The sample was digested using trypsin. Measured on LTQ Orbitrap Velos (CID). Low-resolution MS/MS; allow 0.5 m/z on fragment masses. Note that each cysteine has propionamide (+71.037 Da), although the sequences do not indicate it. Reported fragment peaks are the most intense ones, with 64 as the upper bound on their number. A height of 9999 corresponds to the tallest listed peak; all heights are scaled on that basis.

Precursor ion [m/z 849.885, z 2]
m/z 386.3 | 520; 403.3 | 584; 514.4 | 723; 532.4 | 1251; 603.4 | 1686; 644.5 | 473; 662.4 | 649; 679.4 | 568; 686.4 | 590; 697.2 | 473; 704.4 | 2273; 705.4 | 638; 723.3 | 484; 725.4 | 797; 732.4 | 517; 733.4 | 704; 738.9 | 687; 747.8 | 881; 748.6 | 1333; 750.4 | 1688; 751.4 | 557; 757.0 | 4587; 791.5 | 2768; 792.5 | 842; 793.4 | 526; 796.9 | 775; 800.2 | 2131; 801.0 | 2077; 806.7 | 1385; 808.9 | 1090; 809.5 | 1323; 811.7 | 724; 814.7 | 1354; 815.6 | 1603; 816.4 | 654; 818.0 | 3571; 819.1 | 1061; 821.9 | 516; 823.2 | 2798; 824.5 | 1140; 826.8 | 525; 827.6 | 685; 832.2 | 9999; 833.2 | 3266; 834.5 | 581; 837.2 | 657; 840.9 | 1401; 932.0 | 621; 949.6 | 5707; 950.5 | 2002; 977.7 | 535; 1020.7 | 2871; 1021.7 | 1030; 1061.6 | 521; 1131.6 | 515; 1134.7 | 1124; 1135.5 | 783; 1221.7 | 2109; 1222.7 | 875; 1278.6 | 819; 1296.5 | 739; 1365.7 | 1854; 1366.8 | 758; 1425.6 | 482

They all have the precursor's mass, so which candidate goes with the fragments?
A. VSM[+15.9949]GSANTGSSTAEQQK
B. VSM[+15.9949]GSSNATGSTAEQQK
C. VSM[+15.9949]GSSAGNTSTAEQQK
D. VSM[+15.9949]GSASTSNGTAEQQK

The peptide is VSM[+15.9949]GSSNATGSTAEQQK (B).

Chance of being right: 0.99
Fragment annotation: 949.6 -> y9+; 757.0 -> y15++; 1020.7 -> y10+; 791.5 -> y7+; 704.4 -> y6+; 1221.7 -> y12+; 950.5 -> y9+ M+1; 1365.7 -> y14+; 750.4 -> b8+; 603.4 -> y5+; 840.9 -> precursor-H2O++; 532.4 -> y4+; 1134.7 -> y11+; 1021.7 -> y10+ M+1; 1222.7 -> y12+ M+1; 792.5 -> y7+ M+1; 1278.6 -> b14-H2O+; 1135.5 -> y11+ M+1; 1366.8 -> y14+ M+1; 1296.5 -> b14+; 514.4 -> y4-H2O+; 733.4 -> b8-NH3+; 662.4 -> b7-NH3+; 705.4 -> y6+ M+1; 686.4 -> y6-H2O+; 403.3 -> y3+; 834.5 -> b9-NH3+; 679.4 -> b7+; 751.4 -> b8+ M+1; 386.3 -> y3-NH3+; 732.4 -> b8-H2O+